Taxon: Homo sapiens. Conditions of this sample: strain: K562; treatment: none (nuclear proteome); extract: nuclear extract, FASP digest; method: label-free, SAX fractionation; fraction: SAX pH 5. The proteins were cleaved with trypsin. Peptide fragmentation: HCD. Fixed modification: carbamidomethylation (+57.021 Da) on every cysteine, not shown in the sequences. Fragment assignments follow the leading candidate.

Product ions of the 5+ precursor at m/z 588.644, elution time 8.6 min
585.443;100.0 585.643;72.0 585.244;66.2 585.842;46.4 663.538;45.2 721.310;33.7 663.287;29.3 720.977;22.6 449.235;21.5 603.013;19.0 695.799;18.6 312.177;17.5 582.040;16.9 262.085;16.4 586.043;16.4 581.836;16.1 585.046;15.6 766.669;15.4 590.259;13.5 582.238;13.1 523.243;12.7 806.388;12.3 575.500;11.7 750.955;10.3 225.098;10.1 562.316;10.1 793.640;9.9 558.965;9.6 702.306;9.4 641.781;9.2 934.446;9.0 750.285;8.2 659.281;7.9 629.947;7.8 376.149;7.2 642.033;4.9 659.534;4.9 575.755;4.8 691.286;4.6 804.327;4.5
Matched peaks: y2 312.177, y3 449.235, y4 562.316, y6 806.388, y7 934.446, y15(3+) 629.947, y18(3+) 720.977, y19(3+) 766.669, b19(3+) 750.285, y8-H2O(2+) 523.243, a2 262.085, precursor-H2O(5+) 585.046, precursor-NH3(5+) 585.244, precursor-NH3(5+) iso1 585.443, precursor-NH3(5+) iso2 585.643, precursor-NH3(5+) iso3 585.842, y18(3+) iso1 721.310
Possible sequences:
* CESHQHGSEEREEGSHEQDELHHR, highly likely, 90%
Molecular formula: C115H171N43O47S
Monoisotopic mass: 2938.2033 Da
Explained intensity: 62%
Backbone bonds with an ion: 9 of 23